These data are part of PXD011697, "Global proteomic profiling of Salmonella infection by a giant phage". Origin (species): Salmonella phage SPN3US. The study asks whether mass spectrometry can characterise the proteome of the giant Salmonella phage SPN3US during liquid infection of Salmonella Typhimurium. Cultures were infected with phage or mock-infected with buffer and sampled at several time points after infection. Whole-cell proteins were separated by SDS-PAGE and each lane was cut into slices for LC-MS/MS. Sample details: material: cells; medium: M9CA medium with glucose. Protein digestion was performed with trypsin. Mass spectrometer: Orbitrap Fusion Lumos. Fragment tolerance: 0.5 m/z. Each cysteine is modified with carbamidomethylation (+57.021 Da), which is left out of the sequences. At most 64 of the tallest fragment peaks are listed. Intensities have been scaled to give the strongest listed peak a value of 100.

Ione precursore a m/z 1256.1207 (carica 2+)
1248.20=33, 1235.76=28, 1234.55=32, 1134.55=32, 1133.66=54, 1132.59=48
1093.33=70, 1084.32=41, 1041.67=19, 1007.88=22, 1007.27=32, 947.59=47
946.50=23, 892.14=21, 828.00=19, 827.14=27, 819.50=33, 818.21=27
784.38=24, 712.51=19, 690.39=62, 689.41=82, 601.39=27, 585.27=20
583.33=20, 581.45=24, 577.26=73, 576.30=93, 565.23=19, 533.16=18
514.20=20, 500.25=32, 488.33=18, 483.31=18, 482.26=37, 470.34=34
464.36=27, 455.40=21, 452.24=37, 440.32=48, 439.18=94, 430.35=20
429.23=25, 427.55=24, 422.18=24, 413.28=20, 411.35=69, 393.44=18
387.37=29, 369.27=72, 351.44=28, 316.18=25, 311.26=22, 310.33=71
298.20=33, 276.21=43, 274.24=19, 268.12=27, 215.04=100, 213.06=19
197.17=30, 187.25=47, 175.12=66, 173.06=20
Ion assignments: y1 +R 175.12; y2 +T 276.21; y3 +Y 439.18; y4 +H 576.30; y5 +L 689.41; y9 1132.59; y14(2+) 827.14; b2 +LT 215.04; b4 +IT 429.23; b5 +A 500.25; b6 +T 601.39; y3-NH3 422.18; b2-H2O 197.17; b4-H2O 411.35; b5-H2O 482.26; b6-H2O 583.33; b7-H2O 712.51; a2 187.25; b9 or y7 946.50
Peptide: LTITATEESANFTGEKELHYTR
How sure: 99%
Elemental formula: C109H171N29O39; Share of listed intensity explained: 39%; Source protein: Uncharacterized protein (SPN3US_0160, G5DEQ3); Position in protein: 51-72; Species: Salmonella phage; Precursor neutral mass: 2510.227 Da; Order not shown by the fragments: L1-T2, I3-T4, S9-T13, G14-E17